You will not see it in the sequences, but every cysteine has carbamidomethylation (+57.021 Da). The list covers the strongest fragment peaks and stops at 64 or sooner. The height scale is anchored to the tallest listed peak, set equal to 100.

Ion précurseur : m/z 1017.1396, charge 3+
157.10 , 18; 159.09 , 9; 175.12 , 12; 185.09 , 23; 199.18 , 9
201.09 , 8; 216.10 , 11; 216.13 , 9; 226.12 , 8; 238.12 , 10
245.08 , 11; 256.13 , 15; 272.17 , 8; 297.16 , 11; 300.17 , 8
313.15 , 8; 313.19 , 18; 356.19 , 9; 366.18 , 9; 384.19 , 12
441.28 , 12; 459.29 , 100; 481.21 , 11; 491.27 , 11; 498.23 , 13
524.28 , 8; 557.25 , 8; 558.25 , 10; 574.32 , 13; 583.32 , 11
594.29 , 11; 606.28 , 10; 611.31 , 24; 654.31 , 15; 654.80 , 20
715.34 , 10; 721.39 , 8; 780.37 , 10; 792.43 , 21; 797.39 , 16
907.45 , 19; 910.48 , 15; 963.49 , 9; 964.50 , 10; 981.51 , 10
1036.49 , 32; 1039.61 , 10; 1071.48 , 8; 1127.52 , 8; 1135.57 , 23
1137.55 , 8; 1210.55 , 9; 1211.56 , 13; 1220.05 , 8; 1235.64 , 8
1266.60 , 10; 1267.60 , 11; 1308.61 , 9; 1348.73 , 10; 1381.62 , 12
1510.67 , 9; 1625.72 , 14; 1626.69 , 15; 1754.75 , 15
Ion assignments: 157.10 [a2]; 159.09 [Imm-W]; 185.09 [b2]; 216.10 [internal TN]; 216.13 [internal SK]; 226.12 [internal PAG]; 238.12 [b3-H2O]; 245.08 [internal ED]; 256.13 [b3]; 272.17 [internal IW-CO]; 297.16 [internal PAGA]; 300.17 [internal IW]; 313.15 [b4]; 313.19 [internal PSK]; 356.19 [a5]; 366.18 [b5-H2O]; 384.19 [b5]; 441.28 [y4-H2O]; 459.29 [y4]; 481.21 [b6-NH3]; 498.23 [b6]; 524.28 [internal PAGANI]; 574.32 [y5]; 583.32 [a7]; 594.29 [b7-NH3]; 611.31 [b7]; 721.39 [y6]; 780.37 [b8-NH3]; 792.43 [y7]; 797.39 [b8]; 907.45 [y8]; 910.48 [b9]; 963.49 [b10-H2O]; 964.50 [b10-NH3]; 981.51 [b10]; 1036.49 [y9]; 1135.57 [y10]; 1211.56 [y21-NH3++]; 1220.05 [y21++]; 1266.60 [y11]; 1267.60 [y22-H2O++]; 1381.62 [y12]; 1510.67 [y13]; 1625.72 [y14]; 1754.75 [y15]
Interpretation: SPAGANIWLATNVEDEDMVEDAFDPSKK, confident, 99%
Modified residues: none
Calculated mass: 3048.4022 Da
Explained intensity: 77%
Backbone bonds with an ion: 21 of 27
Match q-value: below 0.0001
Protein's organism: Ruegeria pomeroyi

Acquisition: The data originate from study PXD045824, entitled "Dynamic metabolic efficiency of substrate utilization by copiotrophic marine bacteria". The study covers Alteromonas macleodii and Ruegeria pomeroyi DSS-3. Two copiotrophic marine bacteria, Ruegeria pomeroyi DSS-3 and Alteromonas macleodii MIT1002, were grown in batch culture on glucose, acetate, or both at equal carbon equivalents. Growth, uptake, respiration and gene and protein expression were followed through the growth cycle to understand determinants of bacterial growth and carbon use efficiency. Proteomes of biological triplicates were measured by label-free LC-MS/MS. Conditions of this sample: strain: DSS-3; material: cells; medium: acetate. Enzyme used for proteolysis: trypsin. Tandem mass spectra were obtained on Orbitrap Fusion.